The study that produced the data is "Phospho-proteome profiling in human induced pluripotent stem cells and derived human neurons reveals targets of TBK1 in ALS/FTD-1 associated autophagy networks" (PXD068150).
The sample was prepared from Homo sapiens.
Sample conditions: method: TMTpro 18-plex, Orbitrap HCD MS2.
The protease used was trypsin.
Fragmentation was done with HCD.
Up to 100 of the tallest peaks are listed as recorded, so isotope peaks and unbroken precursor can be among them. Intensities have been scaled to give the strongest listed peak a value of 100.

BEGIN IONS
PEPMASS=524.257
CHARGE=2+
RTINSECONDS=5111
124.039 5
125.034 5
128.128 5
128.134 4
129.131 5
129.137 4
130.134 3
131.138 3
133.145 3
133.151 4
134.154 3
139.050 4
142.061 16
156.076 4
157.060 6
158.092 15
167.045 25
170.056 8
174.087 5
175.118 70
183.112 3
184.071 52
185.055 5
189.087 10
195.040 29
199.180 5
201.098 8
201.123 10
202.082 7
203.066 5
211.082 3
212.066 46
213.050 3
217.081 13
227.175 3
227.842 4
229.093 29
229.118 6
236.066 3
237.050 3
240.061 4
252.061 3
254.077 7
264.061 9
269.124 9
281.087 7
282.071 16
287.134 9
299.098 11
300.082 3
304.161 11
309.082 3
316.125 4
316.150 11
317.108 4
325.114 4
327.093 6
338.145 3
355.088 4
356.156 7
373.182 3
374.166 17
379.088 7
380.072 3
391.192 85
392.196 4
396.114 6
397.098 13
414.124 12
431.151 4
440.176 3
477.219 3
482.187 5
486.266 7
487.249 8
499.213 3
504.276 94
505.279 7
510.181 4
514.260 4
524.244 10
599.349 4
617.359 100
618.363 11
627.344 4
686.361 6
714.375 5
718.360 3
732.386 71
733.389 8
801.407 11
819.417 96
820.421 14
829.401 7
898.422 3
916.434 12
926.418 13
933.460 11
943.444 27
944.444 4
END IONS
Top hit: NNSDLLSER
ID confidence: 99%
Mods: none | Formula: C41H70N14O18 | Monoisotopic mass: 1046.4993 Da | From protein: Cingulin-like protein 1 (CGNL1, Q0VF96) | Residues: 1082-1090 | Organism: Homo sapiens | Residues the ladder does not order: none
Identified fragments: 175.12 y1; 304.16 y2; 391.19 y3; 504.28 y4; 617.36 y5; 732.39 y6; 819.42 y7; 933.46 y8; 229.09 b2; 316.13 b3; 431.15 b4; 158.09 y1-NH3; 287.13 y2-NH3; 373.18 y3-H2O; 374.17 y3-NH3; 486.27 y4-H2O; 487.25 y4-NH3; 599.35 y5-H2O; 714.38 y6-H2O; 801.41 y7-H2O; 916.43 y8-NH3; 211.08 b2-H2O; 212.07 b2-NH3; 299.10 b3-NH3; 414.12 b4-NH3; 201.10 a2; 174.09 int NS-CO; 183.11 int LS-H2O; 184.07 int NS-H2O; 185.06 int SD-H2O; 189.09 int SE-CO; 199.18 int LL-CO; 201.12 int LS; 202.08 int NS; 203.07 int SD; 217.08 int SE; 227.18 int LL; 229.12 int DL; 316.15 int SDL; 317.11 int NSD; 128.13 tag reporter; 128.13 tag reporter; 129.13 tag reporter; 129.14 tag reporter; 130.13 tag reporter; 131.14 tag reporter; 133.15 tag reporter; 133.15 tag reporter; 134.15 tag reporter; 392.20 y3 M+1; 505.28 y4 M+1; 618.36 y5 M+1; 733.39 y6 M+1; 820.42 y7 M+1